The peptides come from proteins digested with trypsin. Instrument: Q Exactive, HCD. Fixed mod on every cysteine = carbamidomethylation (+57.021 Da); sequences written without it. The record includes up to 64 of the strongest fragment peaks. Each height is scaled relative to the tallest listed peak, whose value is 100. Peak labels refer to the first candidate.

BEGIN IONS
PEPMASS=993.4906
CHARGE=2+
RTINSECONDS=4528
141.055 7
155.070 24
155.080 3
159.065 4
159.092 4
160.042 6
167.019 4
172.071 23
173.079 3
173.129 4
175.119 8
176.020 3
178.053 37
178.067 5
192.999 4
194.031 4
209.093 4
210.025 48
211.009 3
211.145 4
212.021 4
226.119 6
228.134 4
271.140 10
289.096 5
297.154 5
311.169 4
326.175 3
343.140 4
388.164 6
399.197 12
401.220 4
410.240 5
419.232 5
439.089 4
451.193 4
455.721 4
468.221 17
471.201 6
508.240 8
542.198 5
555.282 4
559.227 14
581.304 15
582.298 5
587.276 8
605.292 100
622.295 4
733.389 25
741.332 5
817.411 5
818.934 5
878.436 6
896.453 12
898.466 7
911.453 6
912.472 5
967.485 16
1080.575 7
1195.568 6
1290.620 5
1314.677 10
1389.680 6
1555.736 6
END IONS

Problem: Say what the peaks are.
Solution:
ion	m/z
y5	508.240
y6 +P	605.292
y7 +K	733.389
y8 +Y	896.453
y9 +A	967.485
y10 +I	1080.575
y12 +SF	1314.677
b1 +[Carbamyl]-Q	172.071
b2 +V	271.140
b3 +Q	399.197
b4 +C	559.227
y6-H2O	587.276
y8-H2O	878.436
b4-NH3	542.198
b6-H2O	741.332
internal-VQ	228.134
internal-QC	289.096
internal-VQC	388.164
internal-KPPS	410.240
internal-SFIA	419.232

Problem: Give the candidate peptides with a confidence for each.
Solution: [Carbamyl]-QVQCISFIAYKPPSFTG
Match confidence: 90%
Competing matches: none close

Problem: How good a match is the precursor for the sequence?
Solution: Against the calculated m/z of 993.4931, the error is -2.5 ppm.

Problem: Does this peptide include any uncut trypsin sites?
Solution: No missed cleavages.